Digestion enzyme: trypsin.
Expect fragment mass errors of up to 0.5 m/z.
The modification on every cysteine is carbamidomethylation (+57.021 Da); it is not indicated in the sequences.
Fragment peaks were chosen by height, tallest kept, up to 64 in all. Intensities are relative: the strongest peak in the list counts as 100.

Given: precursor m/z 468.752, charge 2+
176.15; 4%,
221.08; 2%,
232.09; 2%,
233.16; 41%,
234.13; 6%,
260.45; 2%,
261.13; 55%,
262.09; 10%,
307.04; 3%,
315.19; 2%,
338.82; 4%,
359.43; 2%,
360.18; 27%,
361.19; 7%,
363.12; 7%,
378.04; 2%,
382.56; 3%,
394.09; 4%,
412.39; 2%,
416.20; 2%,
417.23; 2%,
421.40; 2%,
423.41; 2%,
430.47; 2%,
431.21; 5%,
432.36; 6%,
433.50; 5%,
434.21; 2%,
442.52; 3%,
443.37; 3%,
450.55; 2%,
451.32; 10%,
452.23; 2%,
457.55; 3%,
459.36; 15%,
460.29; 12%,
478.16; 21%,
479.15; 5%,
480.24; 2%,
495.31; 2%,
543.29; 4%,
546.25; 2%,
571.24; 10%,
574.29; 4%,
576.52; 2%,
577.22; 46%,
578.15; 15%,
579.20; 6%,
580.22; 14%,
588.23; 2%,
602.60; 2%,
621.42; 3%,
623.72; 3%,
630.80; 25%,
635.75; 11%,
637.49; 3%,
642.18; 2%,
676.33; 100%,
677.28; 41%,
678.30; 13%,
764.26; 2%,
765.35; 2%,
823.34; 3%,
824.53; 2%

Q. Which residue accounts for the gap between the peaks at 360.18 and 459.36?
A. The observed gap, 99.18, agrees with the residue mass of valine (V), 99.07.

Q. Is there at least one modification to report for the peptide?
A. No modification to report.

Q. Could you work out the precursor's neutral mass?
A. Take the m/z, subtract 1.00728, multiply what remains by 2, and you get 935.489 Da.

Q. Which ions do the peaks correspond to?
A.
232.09	y2
363.12	y3
478.16	y4
577.22	y5
676.33	y6
823.34	y7
261.13	b2
360.18	b3
459.36	b4
574.29	b5
233.16	a2
546.25	a5
361.19	b3 iso1
479.15	y4 iso1
578.15	y5 iso1
677.28	y6 iso1
824.53	y7 iso1

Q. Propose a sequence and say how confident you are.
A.
#1 LFVVDMGR - secure

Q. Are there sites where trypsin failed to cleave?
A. No, none.

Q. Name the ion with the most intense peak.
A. At m/z 676.33: y6, corresponding to the last 6 residues (VVDMGR), charge 1+.